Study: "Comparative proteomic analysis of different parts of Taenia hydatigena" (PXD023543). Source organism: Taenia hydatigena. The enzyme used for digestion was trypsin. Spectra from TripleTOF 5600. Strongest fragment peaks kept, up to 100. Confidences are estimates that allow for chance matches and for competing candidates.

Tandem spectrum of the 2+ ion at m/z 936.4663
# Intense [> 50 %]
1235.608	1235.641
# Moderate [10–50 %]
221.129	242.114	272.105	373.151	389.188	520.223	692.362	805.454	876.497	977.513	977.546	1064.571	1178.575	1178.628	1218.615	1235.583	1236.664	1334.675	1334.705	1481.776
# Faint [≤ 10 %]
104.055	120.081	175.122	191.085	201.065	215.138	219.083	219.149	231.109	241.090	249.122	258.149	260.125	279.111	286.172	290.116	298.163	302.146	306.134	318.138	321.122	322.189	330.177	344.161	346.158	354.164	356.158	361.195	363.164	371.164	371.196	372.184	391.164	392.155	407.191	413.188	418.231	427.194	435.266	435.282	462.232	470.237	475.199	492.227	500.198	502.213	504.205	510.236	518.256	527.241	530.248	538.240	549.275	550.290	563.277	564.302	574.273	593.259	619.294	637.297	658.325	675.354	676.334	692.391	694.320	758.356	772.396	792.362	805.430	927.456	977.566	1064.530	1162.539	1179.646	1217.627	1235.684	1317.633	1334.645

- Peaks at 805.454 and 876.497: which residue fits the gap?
  Difference 71.043, in line with alanine (A) (residue mass 71.037).

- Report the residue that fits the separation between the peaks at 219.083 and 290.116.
  The gap amounts to 71.033; the matching residue is alanine (A) at residue mass 71.037.

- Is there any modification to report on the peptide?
  No, none.

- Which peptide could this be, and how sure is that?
  MSATFVGNSTAIQELFR (0.99)

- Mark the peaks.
  104.055 = imm M; 120.081 = imm F; 175.122 = y1; 191.085 = a2; 219.083 = b2; 221.129 = TF-CO internal; 242.114 = SAT-H2O internal; 249.122 = TF internal; 260.125 = SAT internal; 272.105 = b3-H2O; 290.116 = b3; 322.189 = y2; 373.151 = b4-H2O; 391.164 = b4; 407.191 = SATF internal; 435.266 = y3; 510.236 = a5; 520.223 = b5-H2O; 538.240 = b5; 619.294 = b6-H2O; 637.297 = b6; 675.354 = y5-NH3; 692.362 = y5; 694.320 = b7; 805.454 = y6; 876.497 = y7; 927.456 = precursor-H2O++; 977.546 = y8; 1064.571 = y9; 1162.539 = b12-H2O; 1178.628 = y10; 1217.627 = y11-H2O; 1218.615 = y11-NH3; 1235.641 = y11; 1334.705 = y12; 1481.776 = y13

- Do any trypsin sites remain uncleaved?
  There are none.